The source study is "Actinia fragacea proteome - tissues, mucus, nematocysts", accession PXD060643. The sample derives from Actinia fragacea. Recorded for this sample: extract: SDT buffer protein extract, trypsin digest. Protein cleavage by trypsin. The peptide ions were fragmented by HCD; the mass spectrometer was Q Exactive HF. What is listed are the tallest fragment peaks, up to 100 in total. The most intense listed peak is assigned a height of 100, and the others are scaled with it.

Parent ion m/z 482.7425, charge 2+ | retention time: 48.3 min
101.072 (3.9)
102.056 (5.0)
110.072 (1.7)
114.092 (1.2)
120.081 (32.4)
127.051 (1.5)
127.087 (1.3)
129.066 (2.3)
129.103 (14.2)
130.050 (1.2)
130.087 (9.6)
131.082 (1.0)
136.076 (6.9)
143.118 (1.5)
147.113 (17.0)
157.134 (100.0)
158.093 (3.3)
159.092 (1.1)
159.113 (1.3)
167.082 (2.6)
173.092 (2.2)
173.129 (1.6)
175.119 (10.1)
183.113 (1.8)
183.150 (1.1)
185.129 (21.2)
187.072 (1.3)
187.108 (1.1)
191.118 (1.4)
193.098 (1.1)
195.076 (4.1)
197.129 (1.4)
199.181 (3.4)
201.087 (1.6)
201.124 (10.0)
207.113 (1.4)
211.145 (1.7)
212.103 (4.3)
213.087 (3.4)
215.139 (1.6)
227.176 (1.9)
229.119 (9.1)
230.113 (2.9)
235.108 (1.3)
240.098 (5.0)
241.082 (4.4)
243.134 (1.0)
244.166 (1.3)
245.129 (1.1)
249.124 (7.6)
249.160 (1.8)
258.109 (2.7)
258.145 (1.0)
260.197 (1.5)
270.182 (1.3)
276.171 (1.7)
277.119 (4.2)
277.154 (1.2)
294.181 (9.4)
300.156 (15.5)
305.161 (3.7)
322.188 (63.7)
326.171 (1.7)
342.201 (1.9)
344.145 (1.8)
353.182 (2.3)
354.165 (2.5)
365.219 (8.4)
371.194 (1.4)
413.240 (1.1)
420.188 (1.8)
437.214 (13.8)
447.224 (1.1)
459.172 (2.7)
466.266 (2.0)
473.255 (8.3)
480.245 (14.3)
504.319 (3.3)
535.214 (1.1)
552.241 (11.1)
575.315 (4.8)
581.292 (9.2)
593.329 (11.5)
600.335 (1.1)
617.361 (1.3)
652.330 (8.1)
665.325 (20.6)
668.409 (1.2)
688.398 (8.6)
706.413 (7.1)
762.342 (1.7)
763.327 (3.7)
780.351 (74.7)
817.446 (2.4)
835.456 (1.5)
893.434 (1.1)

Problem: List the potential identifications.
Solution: AIDLDDFR
Confidence in the match: 99%

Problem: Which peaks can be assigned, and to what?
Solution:
  120.08 immonium F
  157.13 a2
  158.09 y1-17
  175.12 y1
  185.13 b2
  201.12 internal-ID-28
  229.12 internal-ID
  300.16 b3
  305.16 y2-17
  322.19 y2
  342.20 internal-IDL
  344.15 internal-DLD
  413.24 b4
  420.19 y3-17
  437.21 y3
  447.22 y7^2+
  459.17 internal-DLDD
  535.21 y4-17
  552.24 y4
  665.33 y5
  762.34 y6-18
  763.33 y6-17
  780.35 y6
  893.43 y7

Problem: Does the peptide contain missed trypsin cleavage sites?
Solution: None were missed.

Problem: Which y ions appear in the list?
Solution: y1, y2, y3, y4, y5, y6 and y7.

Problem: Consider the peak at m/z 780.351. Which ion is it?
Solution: m/z 780.351 is labelled y6, which refers to the last 6 residues (DLDDFR), charge 1+.

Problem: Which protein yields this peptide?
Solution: Acidic mammalian chitinase-like (LOC116288316, A0A6P8HE76, Actinia tenebrosa), residues 357 to 364.